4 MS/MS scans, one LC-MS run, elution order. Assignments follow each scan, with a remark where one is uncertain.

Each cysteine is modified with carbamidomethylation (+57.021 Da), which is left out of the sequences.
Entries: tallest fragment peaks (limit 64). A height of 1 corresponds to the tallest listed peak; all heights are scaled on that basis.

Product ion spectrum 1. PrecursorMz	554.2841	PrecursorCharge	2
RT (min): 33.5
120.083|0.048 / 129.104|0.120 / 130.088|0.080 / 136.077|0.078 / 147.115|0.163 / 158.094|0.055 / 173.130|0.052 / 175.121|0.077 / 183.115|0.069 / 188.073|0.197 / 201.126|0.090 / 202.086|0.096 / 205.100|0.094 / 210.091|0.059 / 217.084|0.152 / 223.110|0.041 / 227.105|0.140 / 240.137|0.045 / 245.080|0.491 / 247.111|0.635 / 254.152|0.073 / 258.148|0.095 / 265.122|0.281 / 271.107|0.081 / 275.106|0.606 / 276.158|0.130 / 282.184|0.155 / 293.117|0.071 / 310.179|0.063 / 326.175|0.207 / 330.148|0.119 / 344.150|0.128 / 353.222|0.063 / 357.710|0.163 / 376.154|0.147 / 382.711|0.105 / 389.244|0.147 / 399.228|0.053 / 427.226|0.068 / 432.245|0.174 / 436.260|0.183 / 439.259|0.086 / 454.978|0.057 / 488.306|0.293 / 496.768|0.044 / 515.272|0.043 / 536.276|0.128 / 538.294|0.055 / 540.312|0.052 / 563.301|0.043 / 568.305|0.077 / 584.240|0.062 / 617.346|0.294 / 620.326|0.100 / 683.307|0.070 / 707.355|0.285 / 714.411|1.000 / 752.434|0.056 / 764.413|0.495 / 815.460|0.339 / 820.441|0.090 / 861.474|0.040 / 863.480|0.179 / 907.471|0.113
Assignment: (ac)-SYTPEVIEK
Certainty: near certain
Peaks accounted for: 714.411: y(6), 275.106: b(2)-H2O, 815.460: y(7), 265.122: a(2), 326.175: int PEV, 357.710: y(6)++, 147.115: y(1), 376.154: b(3)-H2O, 389.244: y(3), 276.158: y(2), 129.104: y(1)-H2O, 258.148: y(2)-H2O, 439.259: int PEVI, 130.088: y(1)-NH3, 136.077: Y immonium, 568.305: int PEVIE, 293.117: b(2), 427.226: int TPEV, 399.228: y(7)-H2O++

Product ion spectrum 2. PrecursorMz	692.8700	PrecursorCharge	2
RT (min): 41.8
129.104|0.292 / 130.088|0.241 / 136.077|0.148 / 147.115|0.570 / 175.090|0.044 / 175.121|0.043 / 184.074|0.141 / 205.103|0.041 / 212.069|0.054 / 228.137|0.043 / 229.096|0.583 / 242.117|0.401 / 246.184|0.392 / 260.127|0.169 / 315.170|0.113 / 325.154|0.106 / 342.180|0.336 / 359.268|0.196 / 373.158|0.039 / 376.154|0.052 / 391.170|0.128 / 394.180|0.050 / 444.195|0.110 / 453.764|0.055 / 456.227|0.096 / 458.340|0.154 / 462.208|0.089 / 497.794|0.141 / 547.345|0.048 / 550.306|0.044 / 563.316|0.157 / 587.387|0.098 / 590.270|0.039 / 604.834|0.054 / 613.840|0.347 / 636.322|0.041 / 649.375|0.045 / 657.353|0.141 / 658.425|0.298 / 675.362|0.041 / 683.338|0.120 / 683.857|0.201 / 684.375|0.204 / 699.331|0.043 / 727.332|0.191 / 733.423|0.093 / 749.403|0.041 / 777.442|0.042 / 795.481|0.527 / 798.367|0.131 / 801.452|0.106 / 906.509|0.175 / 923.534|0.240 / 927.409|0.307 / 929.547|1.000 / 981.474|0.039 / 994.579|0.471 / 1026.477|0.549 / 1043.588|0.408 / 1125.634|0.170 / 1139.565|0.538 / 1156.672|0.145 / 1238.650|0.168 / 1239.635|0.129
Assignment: ASTMAQHAEVLVK
Certainty: near certain
Peaks accounted for: 147.115: y(1), 1026.477: b(10), 1139.565: b(11), 795.481: y(7), 994.579: y(9), 242.117: b(3)-H2O, 246.184: y(2), 613.840: y(11)++, 927.409: b(9), 658.425: y(6), 129.104: y(1)-H2O, 130.088: y(1)-NH3, 923.534: y(8), 359.268: y(3), 727.332: b(7), 906.509: y(8)-NH3, 1125.634: y(10), 260.127: b(3), 563.316: y(10)++, 458.340: y(4), 657.353: y(12)++, 497.794: y(9)++, 798.367: b(8), 391.170: b(4), 444.195: b(5)-H2O, 587.387: y(5), 462.208: b(5), 453.764: y(8)-NH3++, 604.834: y(11)-H2O++, 699.331: a(7), 373.158: b(4)-H2O, 590.270: b(6)

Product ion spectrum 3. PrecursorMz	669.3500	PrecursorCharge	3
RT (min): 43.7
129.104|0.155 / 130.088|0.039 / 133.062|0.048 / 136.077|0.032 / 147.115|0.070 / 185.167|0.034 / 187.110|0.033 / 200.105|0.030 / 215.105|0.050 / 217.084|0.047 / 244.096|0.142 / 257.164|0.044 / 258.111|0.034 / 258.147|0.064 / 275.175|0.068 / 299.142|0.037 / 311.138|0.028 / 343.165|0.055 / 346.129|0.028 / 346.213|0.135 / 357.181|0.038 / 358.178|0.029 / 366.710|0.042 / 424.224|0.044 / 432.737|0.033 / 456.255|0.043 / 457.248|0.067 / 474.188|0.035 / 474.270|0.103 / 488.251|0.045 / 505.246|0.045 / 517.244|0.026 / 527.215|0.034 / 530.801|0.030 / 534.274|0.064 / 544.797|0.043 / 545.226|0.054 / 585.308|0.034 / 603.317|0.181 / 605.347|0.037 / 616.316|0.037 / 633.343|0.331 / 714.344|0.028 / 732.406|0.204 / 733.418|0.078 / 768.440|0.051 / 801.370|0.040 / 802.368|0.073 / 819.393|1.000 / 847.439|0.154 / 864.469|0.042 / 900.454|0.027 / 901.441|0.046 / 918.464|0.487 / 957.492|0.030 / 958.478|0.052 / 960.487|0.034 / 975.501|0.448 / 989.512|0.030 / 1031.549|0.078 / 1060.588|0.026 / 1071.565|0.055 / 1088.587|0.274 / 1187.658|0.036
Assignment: KFGSNVVDQLVSEEQAQK
Certainty: near certain
Peaks accounted for: 819.393: y(7), 918.464: y(8), 975.501: b(9), 633.343: b(6), 1088.587: b(10), 732.406: b(7), 603.317: y(5), 129.104: y(1)-H2O, 847.439: b(8), 244.096: int DQ, 346.213: y(3), 474.270: y(4), 1031.549: y(9), 802.368: y(7)-NH3, 147.115: y(1), 275.175: y(2), 457.248: y(4)-NH3, 534.274: b(5), 258.147: y(2)-NH3, 343.165: int VDQ, 1071.565: b(10)-NH3, 958.478: b(9)-NH3, 215.105: int VD, 217.084: int SE, 901.441: y(8)-NH3, 488.251: b(9)++, 257.164: y(2)-H2O, 424.224: b(8)++, 544.797: b(10)++, 366.710: b(7)++, 130.088: y(1)-NH3, 357.181: int DQL, 616.316: b(6)-NH3, 605.347: a(6), 1187.658: b(11), 474.188: int SEEQ, 258.111: int EQ, 585.308: y(5)-H2O, 187.110: int VS, 957.492: b(9)-H2O, 200.105: int QA, 358.178: int GSNV, 714.344: y(6)-H2O, 346.129: int SEE, 900.454: y(8)-H2O, 517.244: b(5)-NH3, 1060.588: a(10)

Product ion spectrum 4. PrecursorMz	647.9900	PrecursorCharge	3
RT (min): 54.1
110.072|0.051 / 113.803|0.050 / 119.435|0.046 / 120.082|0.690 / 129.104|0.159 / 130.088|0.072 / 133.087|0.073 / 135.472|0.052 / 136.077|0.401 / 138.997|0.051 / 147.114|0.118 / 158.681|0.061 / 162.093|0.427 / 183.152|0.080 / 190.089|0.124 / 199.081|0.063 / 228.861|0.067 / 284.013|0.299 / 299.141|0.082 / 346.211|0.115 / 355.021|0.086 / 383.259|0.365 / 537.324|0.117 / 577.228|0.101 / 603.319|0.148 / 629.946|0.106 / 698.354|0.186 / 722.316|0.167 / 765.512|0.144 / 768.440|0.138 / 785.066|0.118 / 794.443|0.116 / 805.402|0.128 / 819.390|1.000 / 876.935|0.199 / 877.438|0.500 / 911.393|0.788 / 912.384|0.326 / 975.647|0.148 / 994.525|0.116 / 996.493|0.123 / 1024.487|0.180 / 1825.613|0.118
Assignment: (ac)-FQELQETLEEVAQAHK
Certainty: toss-up
Peaks accounted for: 120.082: F immonium, 162.093: a(1), 876.935: y(15)++, 129.104: y(1)-H2O, 190.089: b(1), 147.114: y(1), 130.088: y(1)-NH3, 110.072: H immonium

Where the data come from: The sample originates from Homo sapiens. The data were collected using HCD fragmentation.